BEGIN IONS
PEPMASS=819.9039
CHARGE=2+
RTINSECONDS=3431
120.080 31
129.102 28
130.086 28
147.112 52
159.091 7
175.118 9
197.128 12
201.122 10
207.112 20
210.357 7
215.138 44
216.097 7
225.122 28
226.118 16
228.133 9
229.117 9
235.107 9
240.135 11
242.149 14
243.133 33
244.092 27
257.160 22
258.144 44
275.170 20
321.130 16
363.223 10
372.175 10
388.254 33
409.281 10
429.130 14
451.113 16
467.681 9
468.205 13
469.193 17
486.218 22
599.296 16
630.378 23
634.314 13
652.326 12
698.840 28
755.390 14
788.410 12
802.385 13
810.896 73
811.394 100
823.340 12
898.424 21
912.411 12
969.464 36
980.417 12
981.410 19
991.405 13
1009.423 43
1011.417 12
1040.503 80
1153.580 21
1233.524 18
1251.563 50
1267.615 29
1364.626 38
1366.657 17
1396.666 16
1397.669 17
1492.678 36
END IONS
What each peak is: 147.112 -> y1, 275.170 -> y2, 388.254 -> y3, 630.378 -> y5, 898.424 -> y7, 969.464 -> y8, 1040.503 -> y9, 1153.580 -> y10, 1267.615 -> y11, 634.314 -> y11^2, 1396.666 -> y12, 698.840 -> y12^2, 755.390 -> y13^2, 243.133 -> b2, 372.175 -> b3, 486.218 -> b4, 599.296 -> b5, 1009.423 -> b9, 1251.563 -> b11, 1364.626 -> b12, 1492.678 -> b13, 129.102 -> y1-H2O, 130.086 -> y1-NH3, 257.160 -> y2-H2O, 258.144 -> y2-NH3, 225.122 -> b2-H2O, 468.205 -> b4-H2O, 469.193 -> b4-NH3, 652.326 -> b6-H2O, 991.405 -> b9-H2O, 1233.524 -> b11-H2O, 215.138 -> a2, 810.896 -> precursor-H2O^2, 811.394 -> precursor-NH3^2, 216.097 -> EN-CO internal, 228.133 -> NL internal, 242.149 -> LQ internal, 244.092 -> EN internal, 1397.669 -> y12 iso1
Call: ELENLAAMDLELQK with a sodium ion in place of a proton (+21.982 Da) (unlocalised)
Posterior probability: 0.90
Other possibilities: none close
Source protein: Secretogranin-1 (Chgb, P16014) | Taxon: Mus musculus | Precursor neutral mass: 1637.793 Da

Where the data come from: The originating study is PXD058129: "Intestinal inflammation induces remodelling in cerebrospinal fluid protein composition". This sample is of Mus musculus origin. Experimental condition: material: cerebrospinal fluid; extract: ENRICH-iST bead enrichment. The peptides result from digestion with trypsin. Data acquired on Q Exactive.